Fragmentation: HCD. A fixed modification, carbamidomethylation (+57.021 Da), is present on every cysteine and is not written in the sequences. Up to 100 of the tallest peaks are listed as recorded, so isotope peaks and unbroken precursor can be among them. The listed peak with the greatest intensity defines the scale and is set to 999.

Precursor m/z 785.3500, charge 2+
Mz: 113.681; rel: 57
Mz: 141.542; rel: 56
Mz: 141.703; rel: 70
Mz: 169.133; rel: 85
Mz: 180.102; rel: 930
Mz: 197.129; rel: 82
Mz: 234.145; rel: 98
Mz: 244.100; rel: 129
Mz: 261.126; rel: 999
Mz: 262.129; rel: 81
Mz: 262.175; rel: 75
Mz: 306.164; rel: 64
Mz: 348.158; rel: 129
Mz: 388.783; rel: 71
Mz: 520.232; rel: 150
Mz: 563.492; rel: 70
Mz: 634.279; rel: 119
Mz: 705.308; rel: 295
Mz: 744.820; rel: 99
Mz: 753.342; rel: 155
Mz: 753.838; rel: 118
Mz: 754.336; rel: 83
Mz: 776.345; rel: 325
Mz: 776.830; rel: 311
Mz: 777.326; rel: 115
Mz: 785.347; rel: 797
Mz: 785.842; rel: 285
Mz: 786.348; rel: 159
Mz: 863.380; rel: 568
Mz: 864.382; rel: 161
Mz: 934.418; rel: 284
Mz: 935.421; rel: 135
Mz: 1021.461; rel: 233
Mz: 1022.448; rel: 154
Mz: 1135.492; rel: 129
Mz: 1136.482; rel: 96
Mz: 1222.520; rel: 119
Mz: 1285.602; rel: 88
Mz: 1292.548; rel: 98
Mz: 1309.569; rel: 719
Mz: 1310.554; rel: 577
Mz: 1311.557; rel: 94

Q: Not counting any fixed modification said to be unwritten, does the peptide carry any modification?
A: Reportable modification: yes; oxidation on M2.

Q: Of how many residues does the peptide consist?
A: Residue count: 16.

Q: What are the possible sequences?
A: IM[Oxidation]SSNSASAANGNDSK (prob. 99%)

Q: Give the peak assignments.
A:
261.13 → b2+
1309.57 → y14+
863.38 → y9+
776.35 → y8+
776.83 → precursor-NH3++
705.31 → y7+
934.42 → y10+
1021.46 → y11+
864.38 → y9+ M+1
753.34 → precursor-CH4SO++
520.23 → y5+
935.42 → y10+ M+1
1135.49 → y12+
348.16 → b3+
1222.52 → y13+
634.28 → y6+
753.84 → precursor-CH4SO++ M+1
777.33 → precursor-NH3++ M+1
1292.55 → y14-NH3+
234.15 → y2+
754.34 → precursor-CH4SO++ M+2
197.13 → b2-CH4SO+
262.13 → b2+ M+1